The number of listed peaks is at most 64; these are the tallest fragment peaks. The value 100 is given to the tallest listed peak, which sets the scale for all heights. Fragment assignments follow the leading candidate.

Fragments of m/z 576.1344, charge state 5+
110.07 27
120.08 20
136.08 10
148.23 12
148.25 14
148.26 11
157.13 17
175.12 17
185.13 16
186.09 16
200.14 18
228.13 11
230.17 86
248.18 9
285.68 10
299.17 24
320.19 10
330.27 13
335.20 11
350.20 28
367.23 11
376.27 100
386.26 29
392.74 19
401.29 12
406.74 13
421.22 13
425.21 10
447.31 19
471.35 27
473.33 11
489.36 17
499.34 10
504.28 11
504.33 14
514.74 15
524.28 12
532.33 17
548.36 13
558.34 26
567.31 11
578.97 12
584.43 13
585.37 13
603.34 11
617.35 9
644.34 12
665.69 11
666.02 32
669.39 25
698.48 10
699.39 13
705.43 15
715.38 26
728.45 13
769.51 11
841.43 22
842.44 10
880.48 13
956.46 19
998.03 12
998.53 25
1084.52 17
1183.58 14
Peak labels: 230.17 (tag ion), 110.07 (immonium H), 669.39 (y5), 998.53 (y15^2 isotope), 299.17 (b3), 841.43 (y7), 956.46 (y8), 1084.52 (y9), 157.13 (a2), 175.12 (y1), 532.33 (y4), 185.13 (b2), 1183.58 (y10), 584.43 (internal LLK(+229.16)), 421.22 (y7^2), 699.39 (internal PDK(+229.16)E), 401.29 (y3), 998.03 (y15^2), 335.20 (y5^2), 665.69 (y15^3), 698.48 (internal NLLK(+229.16))
Rank 1: IANLLK(+229.16)PDK(+229.16)EIVQDGDHMIIR - 99%
Calculated monoisotopic mass: 2875.6359 Da
Matched intensity: 37%
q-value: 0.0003

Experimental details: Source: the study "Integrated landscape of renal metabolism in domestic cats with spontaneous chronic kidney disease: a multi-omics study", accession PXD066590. Derived from Felis catus. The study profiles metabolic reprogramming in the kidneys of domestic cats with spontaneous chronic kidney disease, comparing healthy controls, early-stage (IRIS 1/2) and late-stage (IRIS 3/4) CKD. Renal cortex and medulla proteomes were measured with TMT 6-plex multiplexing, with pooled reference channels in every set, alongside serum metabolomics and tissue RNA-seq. Sample details: material: kidney cortex. Cleavage enzyme: trypsin. These spectra were measured on Orbitrap Fusion Lumos.